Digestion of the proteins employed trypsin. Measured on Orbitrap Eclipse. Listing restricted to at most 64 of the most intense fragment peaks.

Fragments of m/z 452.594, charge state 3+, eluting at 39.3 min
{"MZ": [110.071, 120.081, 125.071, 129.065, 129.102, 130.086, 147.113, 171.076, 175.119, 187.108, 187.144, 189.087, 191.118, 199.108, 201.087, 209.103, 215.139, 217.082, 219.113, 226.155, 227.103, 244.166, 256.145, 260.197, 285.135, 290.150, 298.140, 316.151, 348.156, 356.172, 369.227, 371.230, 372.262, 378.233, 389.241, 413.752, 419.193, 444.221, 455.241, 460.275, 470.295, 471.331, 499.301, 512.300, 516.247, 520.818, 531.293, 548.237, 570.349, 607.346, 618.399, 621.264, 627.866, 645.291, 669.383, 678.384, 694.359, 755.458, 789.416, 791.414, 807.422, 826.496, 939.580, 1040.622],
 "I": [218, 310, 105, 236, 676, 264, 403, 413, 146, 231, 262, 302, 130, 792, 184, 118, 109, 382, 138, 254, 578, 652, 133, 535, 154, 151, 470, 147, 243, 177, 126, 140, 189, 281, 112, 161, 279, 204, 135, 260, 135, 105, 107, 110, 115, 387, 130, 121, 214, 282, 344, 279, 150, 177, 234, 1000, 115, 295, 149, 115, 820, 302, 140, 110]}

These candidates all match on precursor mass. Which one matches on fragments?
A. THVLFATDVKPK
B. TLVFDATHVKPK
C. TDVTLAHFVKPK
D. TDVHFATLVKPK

It is C, TDVTLAHFVKPK. Tally of matched b and y ions: 6 for A, 6 for B, 17 for C and 10 for D.

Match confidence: 99%
Fragment assignments: 110.071 Imm-H; 120.081 Imm-F; 129.102 y1-H2O; 130.086 y1-NH3; 147.113 y1; 189.087 a2; 217.082 b2; 226.155 y2-H2O; 244.166 y2; 298.140 b3-H2O; 316.151 b3; 356.172 int AHF; 372.262 y3; 378.233 y6²⁺; 413.752 y7²⁺; 455.241 int AHFV; 470.295 y8²⁺; 471.331 y4; 512.300 y9-NH3²⁺; 520.818 y9²⁺; 570.349 y10²⁺; 618.399 y5; 627.866 y11²⁺; 755.458 y6; 826.496 y7; 939.580 y8; 1040.622 y9